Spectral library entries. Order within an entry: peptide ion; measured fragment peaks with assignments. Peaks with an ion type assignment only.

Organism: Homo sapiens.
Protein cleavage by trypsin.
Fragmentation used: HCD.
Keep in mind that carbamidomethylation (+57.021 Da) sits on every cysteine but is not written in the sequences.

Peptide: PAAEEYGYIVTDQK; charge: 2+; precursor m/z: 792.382
169.097(100) b2+
240.134(86) b3+
923.481(72) y8+
141.102(68) a2+
491.245(66) y4+
590.317(58) y5+
1086.549(56) y9+
369.176(53) b4+
258.144(48) y2-NH3+
1415.670(40) y12+
275.170(36) y2+
498.219(36) b5+
1215.586(30) y10+
703.394(30) y6+
390.197(30) y3+
1344.636(26) y11+
257.160(24) y2-H2O+
881.367(24) b8+
661.280(19) b6+
633.287(18) a6+
341.180(18) a4+
330.129(17) int. AEE
201.087(17) int. AE
994.446(16) b9+
1486.697(16) y13+
866.462(16) y7+
129.102(14) y1-H2O+
1093.520(8) b10+
136.076(8) imm Y
470.224(7) a5+
718.299(7) b7+
147.113(7) y1+
334.174(6) int. GYI
783.868(6) parent-NH3++
1309.588(5) b12+
1291.567(5) b12-H2O+
Confidence in the match: 0.99

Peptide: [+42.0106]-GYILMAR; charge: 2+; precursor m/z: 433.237
490.284(100) y4+
136.077(72) imm Y
603.368(42) y5+
377.199(40) y3+
263.105(20) b2+
175.121(19) y1+
376.190(7) b3+
229.132(5) y2-NH3+
246.158(5) y2+
360.171(4) y3-NH3+
Confidence in the match: 0.99

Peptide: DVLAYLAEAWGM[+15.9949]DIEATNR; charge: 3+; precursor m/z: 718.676
590.290(100) y5+
1022.448(61) y9+
215.102(60) b2+
187.107(59) a2+
818.403(59) y7+
328.187(54) b3+
399.221(49) b4+
461.244(46) y4+
703.371(33) y6+
958.460(31) y9-CH4SO+
348.189(29) int. LAY
1208.533(18) y10+
390.207(13) y3+
562.284(12) b5+
159.091(12) imm W
320.089(10) int. GM[+15.9949]D
201.087(9) int. AE
175.118(7) y1+
Confidence in the match: 0.99